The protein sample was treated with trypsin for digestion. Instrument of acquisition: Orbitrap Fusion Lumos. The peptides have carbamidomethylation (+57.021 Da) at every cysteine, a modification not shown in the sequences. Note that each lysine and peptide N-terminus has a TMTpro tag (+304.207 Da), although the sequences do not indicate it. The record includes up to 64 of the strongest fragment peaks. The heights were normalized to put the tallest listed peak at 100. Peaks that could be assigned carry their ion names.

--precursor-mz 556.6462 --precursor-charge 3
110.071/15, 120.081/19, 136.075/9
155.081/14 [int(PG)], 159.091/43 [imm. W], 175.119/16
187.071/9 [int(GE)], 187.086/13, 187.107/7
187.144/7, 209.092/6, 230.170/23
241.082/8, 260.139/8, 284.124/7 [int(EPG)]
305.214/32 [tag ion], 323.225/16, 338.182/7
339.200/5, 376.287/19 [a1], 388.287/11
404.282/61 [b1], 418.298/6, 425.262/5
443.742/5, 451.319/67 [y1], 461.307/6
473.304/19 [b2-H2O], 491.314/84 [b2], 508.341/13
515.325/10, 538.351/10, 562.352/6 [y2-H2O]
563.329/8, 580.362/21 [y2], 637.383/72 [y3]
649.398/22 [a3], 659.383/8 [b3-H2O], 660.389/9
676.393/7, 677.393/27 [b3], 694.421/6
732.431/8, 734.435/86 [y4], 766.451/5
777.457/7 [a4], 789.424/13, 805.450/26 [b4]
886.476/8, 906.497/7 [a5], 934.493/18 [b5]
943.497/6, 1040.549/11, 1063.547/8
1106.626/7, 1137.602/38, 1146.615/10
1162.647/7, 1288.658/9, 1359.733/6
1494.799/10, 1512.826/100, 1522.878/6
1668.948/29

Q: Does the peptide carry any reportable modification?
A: Modifications to report: none.

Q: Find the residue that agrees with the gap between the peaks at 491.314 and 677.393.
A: Peak-to-peak difference 186.079; matches tryptophan (W), residue mass 186.079.

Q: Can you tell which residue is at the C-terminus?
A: That is lysine (K).

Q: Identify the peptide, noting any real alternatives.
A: VSWQEPGEK
P(correct): 0.99